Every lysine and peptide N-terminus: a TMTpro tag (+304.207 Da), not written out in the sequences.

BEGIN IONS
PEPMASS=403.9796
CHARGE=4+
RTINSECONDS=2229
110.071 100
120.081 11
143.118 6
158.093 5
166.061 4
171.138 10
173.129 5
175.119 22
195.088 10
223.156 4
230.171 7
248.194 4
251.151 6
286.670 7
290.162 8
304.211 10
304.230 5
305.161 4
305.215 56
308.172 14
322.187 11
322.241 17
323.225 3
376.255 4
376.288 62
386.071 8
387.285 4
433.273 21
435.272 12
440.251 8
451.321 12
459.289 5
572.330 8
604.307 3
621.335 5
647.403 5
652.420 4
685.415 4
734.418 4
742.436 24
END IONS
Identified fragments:
ion	m/z
y1 +R	175.12
y2 +F	322.19
y3 +L	435.27
y4 +H	572.33
y4++	286.67
y5 +L	685.42
y6 +G	742.44
y7++ +H	440.25
b1 +Q	433.27
b3 +MG	621.34
b4 +L	734.42
y1-NH3	158.09
y2-NH3	305.16
b3-NH3	604.31
int(HG)	195.09
int(LH-CO)	223.16
int(LH)	251.15
int(GLH)	308.17
imm(H)	110.07
imm(F)	120.08
cleaved tag	305.22
Best candidate: QMGLHGLHLFR
Confidence: near certain, 99%
Also possible: -
Calculated mass: 1611.8992 Da; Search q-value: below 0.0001; Protein match: Protein TASOR 2 (TASOR2, Q5VWN6); Position in protein: 147-157; Taxon: Homo sapiens

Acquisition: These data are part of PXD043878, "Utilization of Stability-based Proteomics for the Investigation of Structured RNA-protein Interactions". Organism of origin: Homo sapiens. The sample: strain: LNCaP; material: nuclear lysate. The peptides result from digestion with trypsin. Mass spectrometer: Orbitrap Exploris 480. Fragmentation method: HCD.